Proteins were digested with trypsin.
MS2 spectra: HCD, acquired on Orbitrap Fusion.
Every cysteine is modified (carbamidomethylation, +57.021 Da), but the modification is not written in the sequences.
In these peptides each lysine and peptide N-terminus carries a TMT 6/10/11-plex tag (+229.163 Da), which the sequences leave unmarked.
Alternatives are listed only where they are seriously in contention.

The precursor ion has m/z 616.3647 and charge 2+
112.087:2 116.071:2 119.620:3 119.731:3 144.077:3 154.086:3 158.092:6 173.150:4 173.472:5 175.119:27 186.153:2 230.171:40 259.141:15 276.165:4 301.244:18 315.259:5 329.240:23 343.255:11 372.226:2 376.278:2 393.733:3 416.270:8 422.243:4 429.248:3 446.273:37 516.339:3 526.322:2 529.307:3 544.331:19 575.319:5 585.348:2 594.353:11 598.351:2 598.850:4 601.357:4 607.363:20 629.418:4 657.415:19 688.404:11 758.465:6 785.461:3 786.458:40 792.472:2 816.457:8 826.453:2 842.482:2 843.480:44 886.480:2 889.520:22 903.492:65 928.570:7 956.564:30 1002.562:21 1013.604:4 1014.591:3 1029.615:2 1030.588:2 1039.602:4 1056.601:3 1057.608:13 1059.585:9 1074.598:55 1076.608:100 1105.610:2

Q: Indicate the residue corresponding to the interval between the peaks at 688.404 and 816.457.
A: Here the gap is 128.053, a match for glutamine (Q) with its residue mass of 128.059.

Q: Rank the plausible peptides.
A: VSQLEGLTR [secure, 99%]

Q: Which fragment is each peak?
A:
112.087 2 imm R-NH3
116.071 2 ?
119.620 3 ?
119.731 3 ?
144.077 3 ?
154.086 3 ?
158.092 6 y1-NH3
173.150 4 ?
173.472 5 ?
175.119 27 y1
186.153 2 ?
230.171 40 cleaved tag
259.141 15 y2-NH3
276.165 4 y2
301.244 18 a1
315.259 5 ?
329.240 23 b1
343.255 11 ?
372.226 2 y3-NH3
376.278 2 ?
393.733 3 ?
416.270 8 b2
422.243 4 ?
429.248 3 y4-NH3
446.273 37 y4
516.339 3 a3
526.322 2 b3-H2O
529.307 3 ?
544.331 19 b3
575.319 5 y5
585.348 2 ?
594.353 11 ?
598.351 2 ?
598.850 4 ?
601.357 4 ?
607.363 20 parent-H2O++
629.418 4 a4
657.415 19 b4
688.404 11 y6
758.465 6 a5
785.461 3 ?
786.458 40 b5
792.472 2 ?
816.457 8 y7
826.453 2 b6-NH3
842.482 2 ?
843.480 44 b6
886.480 2 ?
889.520 22 ?
903.492 65 y8
928.570 7 a7
956.564 30 b7
1002.562 21 ?
1013.604 4 ?
1014.591 3 ?
1029.615 2 a8
1030.588 2 ?
1039.602 4 b8-H2O
1056.601 3 ?
1057.608 13 b8
1059.585 9 ?
1074.598 55 ?
1076.608 100 ?
1105.610 2 ?